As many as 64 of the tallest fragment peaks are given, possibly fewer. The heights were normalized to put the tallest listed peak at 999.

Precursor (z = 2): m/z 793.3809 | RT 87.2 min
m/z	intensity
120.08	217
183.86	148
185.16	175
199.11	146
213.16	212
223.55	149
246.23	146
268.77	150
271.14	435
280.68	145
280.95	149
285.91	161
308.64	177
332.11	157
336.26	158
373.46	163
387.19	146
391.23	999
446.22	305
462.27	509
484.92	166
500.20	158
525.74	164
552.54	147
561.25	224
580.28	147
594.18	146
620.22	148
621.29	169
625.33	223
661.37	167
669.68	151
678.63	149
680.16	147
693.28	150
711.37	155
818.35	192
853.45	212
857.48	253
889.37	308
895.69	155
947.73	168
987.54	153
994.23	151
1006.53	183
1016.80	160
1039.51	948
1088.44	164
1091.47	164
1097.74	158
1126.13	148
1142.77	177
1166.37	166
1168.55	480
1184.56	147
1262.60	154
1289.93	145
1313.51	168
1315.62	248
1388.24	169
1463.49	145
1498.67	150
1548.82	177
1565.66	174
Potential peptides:
1. VGNFEGEEVYAPFK - very strong
Theoretical neutral mass: 1584.7460 Da
Precursor mass error: +0.8 ppm
Share of listed intensity explained: 32%
Protein: inositol-3-phosphate synthase (CHLRE_03g180250v5, A8IDE6)
Measured neutral mass: 1584.747 Da
Residues the ladder does not order: V1-N3, G6-E7, E8-V9, P12-K14
Fragment annotation:
mz,ion
391.23,y3 +PFK
462.27,y4 +A
625.33,y5 +Y
853.45,y7 +EV
1039.51,y9 +GE
1168.55,y10 +E
1315.62,y11 +F
271.14,b3 +VGN
120.08,imm F

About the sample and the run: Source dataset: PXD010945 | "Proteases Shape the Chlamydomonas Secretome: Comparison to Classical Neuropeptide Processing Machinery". Origin (species): Chlamydomonas reinhardtii. Sample conditions: material: soluble secretome of mating gametes; extract: SDS-PAGE gel slice, tryptic digest. Protease for the digest: trypsin. Run on Orbitrap Fusion.